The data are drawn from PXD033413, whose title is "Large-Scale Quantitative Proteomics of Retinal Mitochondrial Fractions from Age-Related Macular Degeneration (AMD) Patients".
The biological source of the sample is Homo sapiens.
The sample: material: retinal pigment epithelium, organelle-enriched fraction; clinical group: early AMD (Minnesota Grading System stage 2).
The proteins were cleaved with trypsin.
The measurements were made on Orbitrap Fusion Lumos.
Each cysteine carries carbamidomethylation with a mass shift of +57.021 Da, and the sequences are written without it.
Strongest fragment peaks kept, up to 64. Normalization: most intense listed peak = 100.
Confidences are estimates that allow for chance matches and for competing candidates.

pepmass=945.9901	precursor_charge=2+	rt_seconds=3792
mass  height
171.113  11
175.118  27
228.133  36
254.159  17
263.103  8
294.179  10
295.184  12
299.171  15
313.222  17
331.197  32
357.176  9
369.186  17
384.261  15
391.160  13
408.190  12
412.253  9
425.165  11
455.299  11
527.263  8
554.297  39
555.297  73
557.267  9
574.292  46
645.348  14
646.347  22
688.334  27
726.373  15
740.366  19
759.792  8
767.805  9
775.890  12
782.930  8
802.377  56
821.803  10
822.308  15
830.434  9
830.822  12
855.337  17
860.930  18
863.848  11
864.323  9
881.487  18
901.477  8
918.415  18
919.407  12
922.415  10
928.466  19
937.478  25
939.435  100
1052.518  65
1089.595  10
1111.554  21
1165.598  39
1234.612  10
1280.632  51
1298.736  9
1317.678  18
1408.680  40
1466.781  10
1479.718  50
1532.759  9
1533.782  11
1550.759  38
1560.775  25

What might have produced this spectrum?
GIGLAAQDILHNNPSSQR
Estimated probability: 99%
Alternatives: none

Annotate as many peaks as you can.
939.435 [y8+], 1052.518 [y9+], 802.377 [y7+], 1280.632 [y11+], 1479.718 [y13+], 574.292 [y5+], 1408.680 [y12+], 1165.598 [y10+], 1550.759 [y14+], 228.133 [b3+], 175.118 [y1+], 688.334 [y6+], 937.478 [p-NH3++], 740.366 [y13++], 860.930 [y16++], 1317.678 [b13+], 726.373 [b8+], 384.261 [a5+], 775.890 [y14++], 171.113 [b2+], 1089.595 [b11+], 922.415 [y8-NH3+], 357.176 [int. QDI], 412.253 [b5+], 1532.759 [y14-H2O+], 557.267 [y5-NH3+]